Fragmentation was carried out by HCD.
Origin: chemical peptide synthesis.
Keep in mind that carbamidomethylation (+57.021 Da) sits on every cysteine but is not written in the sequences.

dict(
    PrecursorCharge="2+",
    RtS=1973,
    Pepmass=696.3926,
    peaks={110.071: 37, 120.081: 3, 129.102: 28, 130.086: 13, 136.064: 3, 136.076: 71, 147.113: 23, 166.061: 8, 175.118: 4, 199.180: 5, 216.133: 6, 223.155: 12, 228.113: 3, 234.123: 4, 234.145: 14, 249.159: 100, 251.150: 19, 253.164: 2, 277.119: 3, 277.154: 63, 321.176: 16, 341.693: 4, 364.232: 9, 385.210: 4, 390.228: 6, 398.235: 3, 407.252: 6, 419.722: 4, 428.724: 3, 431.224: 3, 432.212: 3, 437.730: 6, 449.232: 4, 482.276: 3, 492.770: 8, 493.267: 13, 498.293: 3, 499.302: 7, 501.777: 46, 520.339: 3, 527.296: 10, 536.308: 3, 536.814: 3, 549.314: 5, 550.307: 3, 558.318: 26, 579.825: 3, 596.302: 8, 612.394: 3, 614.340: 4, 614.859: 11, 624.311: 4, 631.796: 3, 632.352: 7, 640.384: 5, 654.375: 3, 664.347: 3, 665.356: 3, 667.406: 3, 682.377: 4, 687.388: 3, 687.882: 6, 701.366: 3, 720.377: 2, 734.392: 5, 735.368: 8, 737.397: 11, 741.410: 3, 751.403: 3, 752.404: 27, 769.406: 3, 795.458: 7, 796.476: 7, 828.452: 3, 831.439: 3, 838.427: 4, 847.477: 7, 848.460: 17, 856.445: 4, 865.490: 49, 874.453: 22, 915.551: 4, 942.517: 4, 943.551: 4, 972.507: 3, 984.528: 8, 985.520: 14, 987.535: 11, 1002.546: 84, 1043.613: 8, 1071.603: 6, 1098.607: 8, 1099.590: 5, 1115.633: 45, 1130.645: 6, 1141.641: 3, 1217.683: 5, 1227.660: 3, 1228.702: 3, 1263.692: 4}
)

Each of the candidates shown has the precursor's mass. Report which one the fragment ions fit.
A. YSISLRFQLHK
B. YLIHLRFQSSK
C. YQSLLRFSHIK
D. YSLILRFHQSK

The answer is B.

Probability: 0.99
Peak assignments: [(147.113, "y(1)"), (234.145, "y(2)"), (321.176, "y(3)"), (449.232, "y(4)"), (596.302, "y(5)"), (752.404, "y(6)"), (865.490, "y(7)"), (1002.546, "y(8)"), (501.777, "y(8)(2+)"), (1115.633, "y(9)"), (558.318, "y(9)(2+)"), (1228.702, "y(10)"), (614.859, "y(10)(2+)"), (277.154, "b(2)"), (527.296, "b(4)"), (640.384, "b(5)"), (796.476, "b(6)"), (943.551, "b(7)"), (1071.603, "b(8)"), (536.308, "b(8)(2+)"), (579.825, "b(9)(2+)"), (129.102, "y(1)-H2O"), (130.086, "y(1)-NH3"), (216.133, "y(2)-H2O"), (431.224, "y(4)-H2O"), (432.212, "y(4)-NH3"), (734.392, "y(6)-H2O"), (735.368, "y(6)-NH3"), (847.477, "y(7)-H2O"), (848.460, "y(7)-NH3"), (984.528, "y(8)-H2O"), (985.520, "y(8)-NH3"), (492.770, "y(8)-H2O(2+)"), (493.267, "y(8)-NH3(2+)"), (1098.607, "y(9)-NH3"), (549.314, "y(9)-H2O(2+)"), (390.228, "b(6)-NH3(2+)"), (1227.660, "b(10)-H2O"), (614.340, "b(10)-H2O(2+)"), (249.159, "a(2)"), (499.302, "a(4)"), (915.551, "a(7)"), (1043.613, "a(8)"), (687.388, "p-H2O(2+)"), (687.882, "p-NH3(2+)"), (223.155, "int IH-CO"), (251.150, "int IH"), (364.232, "int LIH"), (407.252, "int HLR"), (110.071, "imm H"), (120.081, "imm F"), (136.076, "imm Y"), (536.814, "b(8)(2+) M+1")]